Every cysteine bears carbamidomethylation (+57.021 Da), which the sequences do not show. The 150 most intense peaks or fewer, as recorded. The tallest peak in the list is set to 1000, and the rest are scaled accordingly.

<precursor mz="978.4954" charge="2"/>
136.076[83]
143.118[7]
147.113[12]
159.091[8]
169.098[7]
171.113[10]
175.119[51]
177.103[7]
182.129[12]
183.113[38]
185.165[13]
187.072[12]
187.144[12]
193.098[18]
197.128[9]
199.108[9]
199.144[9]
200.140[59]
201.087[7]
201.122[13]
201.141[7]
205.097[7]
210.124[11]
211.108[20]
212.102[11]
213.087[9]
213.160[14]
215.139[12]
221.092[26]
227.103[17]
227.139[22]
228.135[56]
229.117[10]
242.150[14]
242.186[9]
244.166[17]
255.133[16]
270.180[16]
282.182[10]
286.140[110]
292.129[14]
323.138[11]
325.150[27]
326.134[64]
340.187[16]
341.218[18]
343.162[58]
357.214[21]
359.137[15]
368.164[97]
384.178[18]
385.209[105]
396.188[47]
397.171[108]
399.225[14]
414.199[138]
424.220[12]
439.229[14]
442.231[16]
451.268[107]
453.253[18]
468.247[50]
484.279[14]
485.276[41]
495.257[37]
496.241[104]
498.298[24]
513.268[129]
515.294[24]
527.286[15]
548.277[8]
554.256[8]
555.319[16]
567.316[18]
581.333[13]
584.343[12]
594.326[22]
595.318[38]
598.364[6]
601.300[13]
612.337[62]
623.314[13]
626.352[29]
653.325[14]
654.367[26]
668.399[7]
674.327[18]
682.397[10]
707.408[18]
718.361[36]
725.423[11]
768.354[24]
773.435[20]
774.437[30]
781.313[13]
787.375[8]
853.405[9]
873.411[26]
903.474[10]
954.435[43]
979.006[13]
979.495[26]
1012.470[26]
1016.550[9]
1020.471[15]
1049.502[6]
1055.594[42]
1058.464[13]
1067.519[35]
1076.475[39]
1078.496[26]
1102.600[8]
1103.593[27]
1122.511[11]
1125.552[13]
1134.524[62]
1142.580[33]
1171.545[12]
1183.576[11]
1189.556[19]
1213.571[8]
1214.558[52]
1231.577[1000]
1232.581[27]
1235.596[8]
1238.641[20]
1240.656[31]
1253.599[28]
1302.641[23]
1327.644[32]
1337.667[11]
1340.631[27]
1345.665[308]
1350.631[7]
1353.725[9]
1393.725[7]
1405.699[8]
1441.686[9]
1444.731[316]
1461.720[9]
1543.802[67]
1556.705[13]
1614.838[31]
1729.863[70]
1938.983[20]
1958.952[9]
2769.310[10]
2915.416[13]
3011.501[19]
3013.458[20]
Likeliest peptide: QVDAVVLPGGFSYGDYLR (prob. 99%)
Elemental formula: C90H134N22O27 | Share of listed intensity explained: 53% | Taxon: Streptomyces rimosus | Residues the ladder does not order: Q1-V2, S12-Y13, G14-D15, Y16-L17
Fragment annotation: 175.119 = y1 +R, 451.268 = y3 +YL, 623.314 = y5 +GD, 873.411 = y7 +SY, 1020.471 = y8 +F, 1134.524 = y10 +GG, 1231.577 = y11 +P, 228.135 = b2 +QV, 343.162 = b3 +D, 414.199 = b4 +A, 513.268 = b5 +V, 612.337 = b6 +V, 725.423 = b7 +L, 1213.571 = y11-H2O, 1214.558 = y11-NH3, 1327.644 = y12-NH3, 210.124 = b2-H2O, 211.108 = b2-NH3, 325.150 = b3-H2O, 326.134 = b3-NH3, 396.188 = b4-H2O, 397.171 = b4-NH3, 495.257 = b5-H2O, 496.241 = b5-NH3, 594.326 = b6-H2O, 707.408 = b7-H2O, 200.140 = a2, 485.276 = a5, 584.343 = a6, 143.118 = int. AV-CO, 171.113 = int. AV, 177.103 = int. GF-CO, 185.165 = int. VL-CO, 187.072 = int. DA, 193.098 = int. YG-CO, 199.144 = int. VV, 205.097 = int. GF, 212.102 = int. PGG, 213.160 = int. VL, 221.092 = int. YG, 270.180 = int. AVV, 286.140 = int. VDA, 292.129 = int. GFS, 385.209 = int. VDAV, 136.076 = Y immonium, 201.141 = a2 isotope, 1232.581 = y11 isotope

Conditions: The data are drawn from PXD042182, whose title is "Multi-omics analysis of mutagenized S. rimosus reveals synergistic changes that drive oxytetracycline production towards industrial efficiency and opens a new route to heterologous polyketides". Sample from Streptomyces rimosus subsp. rimosus. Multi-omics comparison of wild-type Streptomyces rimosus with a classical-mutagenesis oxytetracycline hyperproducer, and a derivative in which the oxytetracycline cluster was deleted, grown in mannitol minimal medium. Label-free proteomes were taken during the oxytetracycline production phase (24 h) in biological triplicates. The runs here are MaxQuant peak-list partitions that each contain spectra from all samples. Sample details: material: cells. The proteins were cleaved with trypsin. Which instrument? Q Exactive HF. Note that fragments of known charge are reported as if singly charged.